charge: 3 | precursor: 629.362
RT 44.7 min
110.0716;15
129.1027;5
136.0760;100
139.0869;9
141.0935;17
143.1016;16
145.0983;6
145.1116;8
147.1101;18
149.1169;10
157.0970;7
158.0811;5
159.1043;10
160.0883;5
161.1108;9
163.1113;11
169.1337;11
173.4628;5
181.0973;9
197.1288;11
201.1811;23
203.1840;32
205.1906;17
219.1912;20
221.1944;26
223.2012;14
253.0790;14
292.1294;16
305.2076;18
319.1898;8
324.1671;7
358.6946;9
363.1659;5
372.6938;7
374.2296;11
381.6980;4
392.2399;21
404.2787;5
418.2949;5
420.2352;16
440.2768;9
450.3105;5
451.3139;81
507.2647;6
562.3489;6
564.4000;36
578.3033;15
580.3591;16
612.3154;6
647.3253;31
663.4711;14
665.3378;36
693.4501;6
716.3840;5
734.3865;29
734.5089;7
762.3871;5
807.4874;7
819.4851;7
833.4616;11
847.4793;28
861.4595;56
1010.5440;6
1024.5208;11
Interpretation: (itraq8)-DSASPVYQAVIK(itraq8) (confident, 99%)
Modified residues: an iTRAQ 8-plex tag on the N-terminus and an iTRAQ 8-plex tag on K12 | Elemental formula: C71[13C]14H140N20[15N]2O25 | Intensity explained: 49% | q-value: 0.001 | Measured neutral mass: 1885.064 Da | Cleavage: one end was not made by the enzyme
Labelled peaks:
451.3139  y1
564.4000  y2
663.4711  y3
734.5089  y4
420.2352  b1
507.2647  b2
578.3033  b3
665.3378  b4
762.3871  b5
861.4595  b6
1024.5208  b7
647.3253  b4-H2O
392.2399  a1
833.4616  a6
169.1337  PV-CO internal
197.1288  PV internal
292.1294  YQ internal
363.1659  YQA internal
136.0760  Imm-Y

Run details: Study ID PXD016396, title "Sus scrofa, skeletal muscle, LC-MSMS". Sampled organism(s): Sus scrofa domesticus. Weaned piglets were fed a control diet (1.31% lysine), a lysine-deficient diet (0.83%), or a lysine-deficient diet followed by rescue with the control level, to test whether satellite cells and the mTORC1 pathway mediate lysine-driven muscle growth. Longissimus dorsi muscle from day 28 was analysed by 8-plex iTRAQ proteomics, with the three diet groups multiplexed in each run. The peptides result from digestion with trypsin. Which instrument and fragmentation? Orbitrap Fusion and HCD.